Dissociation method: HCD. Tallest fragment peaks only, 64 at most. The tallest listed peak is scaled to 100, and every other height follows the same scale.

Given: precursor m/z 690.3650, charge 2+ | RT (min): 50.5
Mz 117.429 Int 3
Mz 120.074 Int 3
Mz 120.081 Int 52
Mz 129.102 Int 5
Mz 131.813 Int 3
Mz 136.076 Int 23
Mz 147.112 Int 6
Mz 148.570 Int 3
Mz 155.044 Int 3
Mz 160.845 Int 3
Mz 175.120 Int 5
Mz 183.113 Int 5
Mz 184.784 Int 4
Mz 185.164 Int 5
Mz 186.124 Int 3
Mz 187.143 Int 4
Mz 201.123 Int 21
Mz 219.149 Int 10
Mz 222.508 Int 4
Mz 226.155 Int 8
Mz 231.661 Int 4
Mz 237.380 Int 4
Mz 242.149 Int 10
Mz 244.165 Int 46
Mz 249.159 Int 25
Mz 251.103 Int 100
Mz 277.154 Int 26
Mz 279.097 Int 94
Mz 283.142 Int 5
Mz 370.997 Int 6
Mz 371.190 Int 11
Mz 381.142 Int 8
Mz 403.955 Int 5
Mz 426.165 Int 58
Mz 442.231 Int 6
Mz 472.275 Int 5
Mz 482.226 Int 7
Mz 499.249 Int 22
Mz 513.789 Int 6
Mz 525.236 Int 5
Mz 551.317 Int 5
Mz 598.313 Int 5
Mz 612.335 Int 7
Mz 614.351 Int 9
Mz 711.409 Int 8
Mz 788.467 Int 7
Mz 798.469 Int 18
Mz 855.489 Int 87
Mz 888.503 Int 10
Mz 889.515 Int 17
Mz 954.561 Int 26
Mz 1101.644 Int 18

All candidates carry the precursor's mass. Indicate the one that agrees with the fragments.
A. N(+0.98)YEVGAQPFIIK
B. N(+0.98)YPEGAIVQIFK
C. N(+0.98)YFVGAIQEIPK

Result: C, N(+0.98)YFVGAIQEIPK. In terms of matched b and y ions, the counts are 4 for A, 4 for B and 10 for C.

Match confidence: confident
Ion assignments:
120.08  imm F
129.10  y(1)-H2O
136.08  imm Y
147.11  y(1)
226.16  y(2)-H2O
242.15  internal IQ
244.17  y(2)
251.10  a(2)
279.10  b(2)
371.19  internal IQE
426.17  b(3)
442.23  internal AIQE
525.24  b(4)
551.32  y(10)^2
614.35  y(5)
798.47  y(7)
855.49  y(8)
954.56  y(9)